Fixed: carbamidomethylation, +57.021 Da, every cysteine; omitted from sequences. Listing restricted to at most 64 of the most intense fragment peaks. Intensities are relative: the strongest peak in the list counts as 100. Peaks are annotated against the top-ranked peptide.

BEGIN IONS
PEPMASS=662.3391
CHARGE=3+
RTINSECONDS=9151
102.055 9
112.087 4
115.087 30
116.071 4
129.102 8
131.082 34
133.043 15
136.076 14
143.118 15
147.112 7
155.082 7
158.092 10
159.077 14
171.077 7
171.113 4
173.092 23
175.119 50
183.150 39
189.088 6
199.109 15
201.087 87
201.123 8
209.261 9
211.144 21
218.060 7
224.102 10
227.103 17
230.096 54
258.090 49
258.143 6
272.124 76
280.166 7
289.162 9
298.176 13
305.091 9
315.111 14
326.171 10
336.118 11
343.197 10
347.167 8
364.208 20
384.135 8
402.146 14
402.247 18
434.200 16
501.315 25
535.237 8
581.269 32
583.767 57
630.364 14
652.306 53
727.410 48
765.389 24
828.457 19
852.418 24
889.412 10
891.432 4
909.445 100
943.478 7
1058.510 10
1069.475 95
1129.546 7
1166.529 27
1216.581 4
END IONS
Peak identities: {"175.12": "y1 +R", "289.16": "y2 +N", "402.25": "y3 +L", "501.32": "y4 +V", "727.41": "y6 +PE", "364.21": "y6 2+", "828.46": "y7 +T", "943.48": "y8 +D", "1058.51": "y9 +D", "1129.55": "y10 +A", "1216.58": "y11 +S", "201.09": "b2 +AE", "272.12": "b3 +A", "158.09": "y1-NH3", "173.09": "a2", "280.17": "int PLS-H2O", "298.18": "int PLS", "326.17": "int PEV", "102.06": "immonium E", "112.09": "immonium R-NH3"}
First choice: AEAVPLSTSADDTPEVLNR, probability 99%
PTMs: none | Formula: C83H137N23O33 | Precursor error: +10.3 ppm | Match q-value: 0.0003 | From protein: Phosphatidate cytidylyltransferase (CDS2, A0ABI7XMI4) | Taxon: Felis catus | Order not fixed by the main ion series: A1-E2, V4-T8, P14-E15
Probable co-eluting peptide: SAPCGSLAFSGDR (2+, m/z 662.80): b2 159.08, y3 347.17, y4 434.20, y5 581.27, y6 652.31, y7 765.39, y8 852.42, y9 909.45, y10 1069.48, y11 1166.53

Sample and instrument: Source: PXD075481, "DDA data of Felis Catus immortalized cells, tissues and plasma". The sample derives from Felis catus. Recorded for this sample: material: brain tissue; health: healthy. Digested with trypsin. Run on Q Exactive HF, fragmented with HCD.